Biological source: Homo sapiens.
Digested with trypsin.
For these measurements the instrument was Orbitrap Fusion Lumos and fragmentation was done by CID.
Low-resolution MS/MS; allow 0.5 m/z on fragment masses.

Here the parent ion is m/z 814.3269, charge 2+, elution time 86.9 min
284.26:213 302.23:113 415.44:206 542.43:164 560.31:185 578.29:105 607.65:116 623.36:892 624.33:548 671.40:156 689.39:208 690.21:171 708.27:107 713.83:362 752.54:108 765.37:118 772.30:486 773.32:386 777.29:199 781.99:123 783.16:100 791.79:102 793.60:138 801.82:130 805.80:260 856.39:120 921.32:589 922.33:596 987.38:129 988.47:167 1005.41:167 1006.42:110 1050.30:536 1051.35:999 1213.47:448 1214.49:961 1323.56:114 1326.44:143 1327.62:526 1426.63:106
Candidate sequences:
  TTVLYEC[Methylthio]C[Methylthio]PGYMR, 0.99
Modifications: methylthio (MMTS) blocking on C7 and methylthio (MMTS) blocking on C8; Chemical formula: C68H106N16O20S5; Calculated mass: 1626.6373 Da; Organism: Homo sapiens; Observed mass: 1626.639 Da
What each peak is: {"y5": 623.36, "y7": 921.32, "y8": 1050.30, "y6": 772.30, "y9": 1213.47, "b3-H2O": 284.26, "b6-H2O": 689.39, "b4": 415.44, "b5-H2O": 560.31, "b8": 1005.41, "y10": 1326.44, "b8-H2O": 987.38, "b7": 856.39, "b3": 302.23, "b8 M+1": 1006.42, "b5": 578.29}